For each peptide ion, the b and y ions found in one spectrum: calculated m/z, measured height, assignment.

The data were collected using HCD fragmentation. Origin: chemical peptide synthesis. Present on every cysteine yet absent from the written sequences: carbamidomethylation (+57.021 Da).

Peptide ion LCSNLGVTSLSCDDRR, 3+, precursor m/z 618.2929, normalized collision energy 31
[166.114, 16] "y2²⁺"
[175.119, 112] "y1"
[274.122, 165] "b2"
[331.220, 80] "y2"
[446.247, 21] "y3"
[475.197, 38] "b4"
[555.254, 111] "y9²⁺"
[588.281, 27] "b5"
[604.788, 67] "y10²⁺"
[633.299, 457] "y11²⁺"
[689.841, 146] "y12²⁺"
[746.862, 175] "y13²⁺"
[790.378, 999] "y14²⁺"
[870.394, 334] "y15²⁺"

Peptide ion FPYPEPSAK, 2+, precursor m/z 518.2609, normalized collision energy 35
[147.113, 129] "y1"
[218.150, 34] "y2"
[245.128, 278] "b2"
[305.182, 26] "y3"
[314.669, 135] "y6²⁺"
[396.200, 71] "y7²⁺"
[402.235, 695] "y4"
[408.192, 61] "b3"
[444.727, 195] "y8²⁺"
[505.245, 5] "b4"
[531.277, 59] "y5"
[628.330, 999] "y6"
[634.287, 24] "b5"
[791.393, 284] "y7"
[888.446, 87] "y8"

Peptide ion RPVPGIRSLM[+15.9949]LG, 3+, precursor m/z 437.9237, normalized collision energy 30
[189.123, 153] "y2"
[254.161, 45] "b2"
[336.159, 4] "y3"
[353.230, 78] "b3"
[388.748, 31] "b7²⁺"
[432.264, 140] "b8²⁺"
[488.806, 999] "b9²⁺"
[507.304, 26] "b5"
[562.324, 856] "b10²⁺"
[618.866, 16] "b11²⁺"
[692.376, 6] "y6"

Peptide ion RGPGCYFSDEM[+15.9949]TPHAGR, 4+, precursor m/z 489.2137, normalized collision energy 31
[175.119, 139] "y1"
[214.130, 31] "b2"
[232.140, 220] "y2"
[264.621, 97] "b5²⁺"
[269.148, 44] "y5²⁺"
[303.178, 299] "y3"
[319.672, 33] "y6²⁺"
[346.153, 49] "b6²⁺"
[368.204, 277] "b4"
[372.829, 40] "y10³⁺"
[393.190, 145] "y7²⁺"
[421.852, 30] "y11³⁺"
[440.236, 113] "y4"
[457.711, 233] "y8²⁺"
[515.225, 371] "y9²⁺"
[528.235, 999] "b5"
[537.289, 847] "y5"
[558.741, 914] "y10²⁺"
[632.275, 273] "y11²⁺"
[638.337, 261] "y6"
[691.298, 815] "b6"
[785.372, 123] "y7"
[838.366, 101] "b7"
[914.415, 57] "y8"

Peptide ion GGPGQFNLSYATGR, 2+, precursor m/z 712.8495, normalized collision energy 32
[175.119, 45] "y1"
[212.103, 57] "b3"
[232.140, 97] "y2"
[269.124, 115] "b4"
[333.188, 115] "y3"
[397.183, 68] "b5"
[404.225, 189] "y4"
[544.251, 75] "b6"
[567.289, 207] "y5"
[654.321, 639] "y6"
[655.828, 426] "y12²⁺"
[658.294, 8] "b7"
[684.339, 29] "y13²⁺"
[767.405, 364] "y7"
[771.378, 17] "b8"
[881.448, 629] "y8"
[1028.516, 999] "y9"
[1156.575, 169] "y10"
[1213.596, 281] "y11"
[1310.649, 7] "y12"

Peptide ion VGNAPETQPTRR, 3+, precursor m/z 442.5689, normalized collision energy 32
[157.097, 98] "b2"
[175.119, 146] "y1"
[271.140, 95] "b3"
[379.717, 105] "y6²⁺"
[492.765, 735] "y8²⁺"
[528.283, 234] "y9²⁺"
[585.305, 351] "y10²⁺"
[613.815, 999] "y11²⁺"

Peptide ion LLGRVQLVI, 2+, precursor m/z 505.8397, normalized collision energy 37
[132.102, 258] "y1"
[227.175, 126] "b2"
[231.170, 134] "y2"
[284.197, 9] "b3"
[334.216, 121] "b6²⁺"
[390.758, 11] "b7²⁺"
[440.292, 119] "b8²⁺"
[440.298, 119] "b4"
[539.366, 68] "b5"
[667.425, 999] "b6"
[727.482, 21] "y6"
[780.509, 806] "b7"
[784.504, 379] "y7"
[879.577, 149] "b8"
[897.588, 152] "y8"

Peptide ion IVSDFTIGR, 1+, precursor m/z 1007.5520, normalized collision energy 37
[175.119, 427] "y1"
[213.160, 310] "b2"
[232.140, 159] "y2"
[300.192, 72] "b3"
[345.224, 131] "y3"
[415.219, 186] "b4"
[446.272, 90] "y4"
[562.287, 38] "b5"
[593.341, 999] "y5"
[663.335, 64] "b6"
[708.367, 43] "y6"
[894.468, 29] "y8"

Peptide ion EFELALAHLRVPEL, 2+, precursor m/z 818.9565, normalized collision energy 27
[132.102, 7] "y1"
[261.145, 30] "y2"
[277.118, 203] "b2"
[358.197, 999] "y3"
[406.161, 501] "b3"
[432.259, 40] "y7²⁺"
[457.266, 185] "y4"
[467.777, 30] "y8²⁺"
[519.245, 195] "b4"
[524.319, 68] "y9²⁺"
[559.838, 125] "y10²⁺"
[590.282, 419] "b5"
[590.827, 198] "b10²⁺"
[613.367, 444] "y5"
[616.380, 236] "y11²⁺"
[640.362, 241] "b11²⁺"
[680.901, 211] "y12²⁺"
[688.888, 61] "b12²⁺"
[703.366, 209] "b6"
[726.451, 458] "y6"
[753.409, 365] "b13²⁺"
[754.435, 166] "y13²⁺"
[774.403, 163] "b7"
[863.510, 851] "y7"
[911.462, 171] "b8"
[934.547, 902] "y8"
[1024.546, 151] "b9"
[1047.631, 548] "y9"
[1118.668, 447] "y10"
[1180.647, 128] "b10"
[1231.752, 127] "y11"
[1279.716, 439] "b11"
[1360.795, 74] "y12"